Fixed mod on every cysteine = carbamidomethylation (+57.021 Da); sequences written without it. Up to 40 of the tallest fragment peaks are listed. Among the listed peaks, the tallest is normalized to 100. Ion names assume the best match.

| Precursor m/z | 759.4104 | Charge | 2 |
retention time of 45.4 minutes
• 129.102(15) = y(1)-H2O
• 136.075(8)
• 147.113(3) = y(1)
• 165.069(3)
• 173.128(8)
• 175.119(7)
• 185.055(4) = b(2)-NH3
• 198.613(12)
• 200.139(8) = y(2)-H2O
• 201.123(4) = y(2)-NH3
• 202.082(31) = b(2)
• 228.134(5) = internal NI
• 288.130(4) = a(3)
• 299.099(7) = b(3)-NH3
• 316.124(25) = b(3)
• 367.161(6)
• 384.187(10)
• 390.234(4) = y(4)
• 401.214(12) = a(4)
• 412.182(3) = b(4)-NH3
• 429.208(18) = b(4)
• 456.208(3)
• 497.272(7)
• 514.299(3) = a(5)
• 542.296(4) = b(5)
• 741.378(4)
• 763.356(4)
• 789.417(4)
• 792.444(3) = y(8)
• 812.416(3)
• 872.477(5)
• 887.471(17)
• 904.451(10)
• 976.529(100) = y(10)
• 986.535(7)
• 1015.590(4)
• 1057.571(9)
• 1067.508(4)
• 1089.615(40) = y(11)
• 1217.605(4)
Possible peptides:
  SNNILPSSTTLTAAK (99%)
Elemental formula: C64H112N18O24
Calculated monoisotopic mass: 1516.8097 Da
Cleavages seen: 7 of 14
Protein: Synaptosomal-associated protein (A0A3Q0KRU9)
Location: 224-238
Protein's organism: Schistosoma mansoni
Precursor neutral mass: 1516.806 Da
Order not fixed by the main ion series: S1-N2, P6-S7, S8-L11, T12-A14

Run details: Sampled organism(s): Schistosoma mansoni. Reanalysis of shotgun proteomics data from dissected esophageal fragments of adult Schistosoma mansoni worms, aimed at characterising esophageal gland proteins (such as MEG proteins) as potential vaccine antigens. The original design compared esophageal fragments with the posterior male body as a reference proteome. Conditions of this sample: material: esophageal fragment of adult worm; time: adult, 45 days after mouse infection. Proteins were subjected to digestion with trypsin. The mass spectrometer was Q Exactive HF.